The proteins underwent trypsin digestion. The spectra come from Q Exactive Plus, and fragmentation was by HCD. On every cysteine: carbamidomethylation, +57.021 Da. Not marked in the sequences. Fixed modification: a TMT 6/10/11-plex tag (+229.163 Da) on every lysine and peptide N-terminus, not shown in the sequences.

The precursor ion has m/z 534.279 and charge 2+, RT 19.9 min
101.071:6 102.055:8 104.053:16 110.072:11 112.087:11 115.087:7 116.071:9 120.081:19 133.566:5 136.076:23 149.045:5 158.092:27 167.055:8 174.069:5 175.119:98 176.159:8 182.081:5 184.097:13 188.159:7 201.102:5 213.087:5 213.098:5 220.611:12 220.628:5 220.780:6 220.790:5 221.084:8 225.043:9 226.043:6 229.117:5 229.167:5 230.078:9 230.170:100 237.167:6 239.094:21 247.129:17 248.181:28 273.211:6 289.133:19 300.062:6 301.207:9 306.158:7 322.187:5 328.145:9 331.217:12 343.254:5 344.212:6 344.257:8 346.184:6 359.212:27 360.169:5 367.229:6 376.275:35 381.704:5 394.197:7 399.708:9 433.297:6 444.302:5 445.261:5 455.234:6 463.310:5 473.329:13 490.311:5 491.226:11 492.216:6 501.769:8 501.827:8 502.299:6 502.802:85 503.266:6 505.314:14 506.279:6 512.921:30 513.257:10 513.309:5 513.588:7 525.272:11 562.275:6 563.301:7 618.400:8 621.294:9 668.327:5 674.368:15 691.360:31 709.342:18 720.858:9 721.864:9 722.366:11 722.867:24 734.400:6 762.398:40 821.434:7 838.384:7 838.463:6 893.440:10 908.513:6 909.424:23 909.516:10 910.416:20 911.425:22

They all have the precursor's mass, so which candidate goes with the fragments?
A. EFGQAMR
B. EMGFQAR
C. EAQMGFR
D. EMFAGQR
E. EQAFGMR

(A)
Ion types: b and y; matched: 10 for A, 4 for B, 5 for C, 4 for D and 6 for E.

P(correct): 99%
Peak labels:
  101.071 Imm-Q
  102.055 Imm-E
  104.053 Imm-M
  112.087 Imm-R-NH3
  120.081 Imm-F
  158.092 y1-NH3
  175.119 y1
  230.170 whole tag
  289.133 y2-NH3
  306.158 y2
  331.217 a1
  359.212 b1
  360.169 y3-NH3
  506.279 b2
  525.272 p-H2O 2+
  562.275 y5
  563.301 b3
  691.360 b4
  709.342 y6
  734.400 a5
  762.398 b5
  893.440 b6